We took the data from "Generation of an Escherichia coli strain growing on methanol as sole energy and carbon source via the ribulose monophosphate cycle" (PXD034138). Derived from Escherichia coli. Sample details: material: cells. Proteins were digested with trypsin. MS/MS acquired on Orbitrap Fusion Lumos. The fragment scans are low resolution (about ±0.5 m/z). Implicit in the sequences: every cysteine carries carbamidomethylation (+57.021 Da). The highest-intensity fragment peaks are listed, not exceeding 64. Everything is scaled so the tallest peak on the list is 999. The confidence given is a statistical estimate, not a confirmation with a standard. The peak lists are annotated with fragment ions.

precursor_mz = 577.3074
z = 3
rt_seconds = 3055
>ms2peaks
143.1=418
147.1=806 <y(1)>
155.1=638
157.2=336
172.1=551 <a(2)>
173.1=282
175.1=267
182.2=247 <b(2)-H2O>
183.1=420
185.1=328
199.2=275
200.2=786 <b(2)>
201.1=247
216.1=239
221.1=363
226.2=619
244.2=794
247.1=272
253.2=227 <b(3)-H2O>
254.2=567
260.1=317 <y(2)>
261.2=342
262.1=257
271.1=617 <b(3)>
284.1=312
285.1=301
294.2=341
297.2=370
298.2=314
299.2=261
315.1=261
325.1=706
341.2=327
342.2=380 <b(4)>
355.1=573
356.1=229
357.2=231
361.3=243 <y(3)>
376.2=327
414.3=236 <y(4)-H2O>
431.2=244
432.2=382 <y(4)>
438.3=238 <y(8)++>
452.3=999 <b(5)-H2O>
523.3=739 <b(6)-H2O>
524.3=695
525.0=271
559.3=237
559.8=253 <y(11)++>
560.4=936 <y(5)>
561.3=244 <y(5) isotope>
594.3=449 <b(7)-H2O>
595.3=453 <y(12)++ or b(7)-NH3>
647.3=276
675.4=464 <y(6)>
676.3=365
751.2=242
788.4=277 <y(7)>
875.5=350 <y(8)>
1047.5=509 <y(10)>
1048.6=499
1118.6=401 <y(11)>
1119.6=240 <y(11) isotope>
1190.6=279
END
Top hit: QAAAQAAAGDSLDKATLK [99%]
Elemental formula: C72H124N22O27
Monoisotopic mass: 1728.9006 Da
Precursor error: -0.1 ppm
Bonds covered: 13 of 17
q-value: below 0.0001
Protein: Signal peptidase I (lepB, P00803)
Measured neutral mass: 1728.900 Da
Stretches of unproven order: Q1-A2, Q5-A7, G9-D10